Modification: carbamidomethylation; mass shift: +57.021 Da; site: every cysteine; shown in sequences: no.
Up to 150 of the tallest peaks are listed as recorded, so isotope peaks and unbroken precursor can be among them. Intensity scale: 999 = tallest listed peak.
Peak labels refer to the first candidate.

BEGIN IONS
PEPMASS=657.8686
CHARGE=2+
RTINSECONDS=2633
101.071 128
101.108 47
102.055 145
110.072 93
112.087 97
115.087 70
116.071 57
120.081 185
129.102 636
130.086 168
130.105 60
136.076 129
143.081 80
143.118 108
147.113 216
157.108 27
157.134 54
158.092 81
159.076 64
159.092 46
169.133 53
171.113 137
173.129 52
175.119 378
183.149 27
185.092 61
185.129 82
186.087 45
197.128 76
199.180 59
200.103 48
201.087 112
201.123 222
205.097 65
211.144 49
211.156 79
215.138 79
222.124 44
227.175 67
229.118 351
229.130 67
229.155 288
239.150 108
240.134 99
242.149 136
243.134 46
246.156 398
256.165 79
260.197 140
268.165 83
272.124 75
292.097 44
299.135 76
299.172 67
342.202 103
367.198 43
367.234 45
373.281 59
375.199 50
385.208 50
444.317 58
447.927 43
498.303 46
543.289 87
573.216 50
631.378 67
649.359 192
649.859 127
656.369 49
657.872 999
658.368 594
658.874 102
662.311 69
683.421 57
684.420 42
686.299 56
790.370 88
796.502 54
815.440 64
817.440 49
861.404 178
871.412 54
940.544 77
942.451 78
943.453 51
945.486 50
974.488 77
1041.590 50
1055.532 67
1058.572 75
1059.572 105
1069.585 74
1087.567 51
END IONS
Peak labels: 147.113: y1, 260.197: y2, 373.281: y3, 444.317: y4, 945.486: y9, 1058.572: y10, 871.412: b8, 942.451: b9, 1055.532: b10, 129.102: y1-H2O, 130.086: y1-NH3, 239.150: b2-H2O, 240.134: b2-NH3, 101.108: a1, 649.359: precursor-NH3++, 101.071: Q immonium, 102.055: E immonium, 130.105: y1-H2O isotope, 649.859: precursor-NH3++ isotope, 943.453: b9 isotope
Shortlist:
#1 KQLDDAAEALLK: almost certain
Modifications: none; Theoretical neutral mass: 1313.7191 Da; Share of listed intensity explained: 24%; Backbone bonds with an ion: 6 of 11; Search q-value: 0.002; Residues whose order the peaks leave open: K1-Q2, D4-E8

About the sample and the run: The sample was sourced from Synechococcus elongatus PCC 7942 = FACHB-805. Recorded for this sample: strain: PCC 7942; material: isolated thylakoid membranes; genotype: wild type; medium: BG11; treatment: growth light (40 µmol photons m-2 s-1); time: 14 days. Digest: trypsin. MS used: Q Exactive.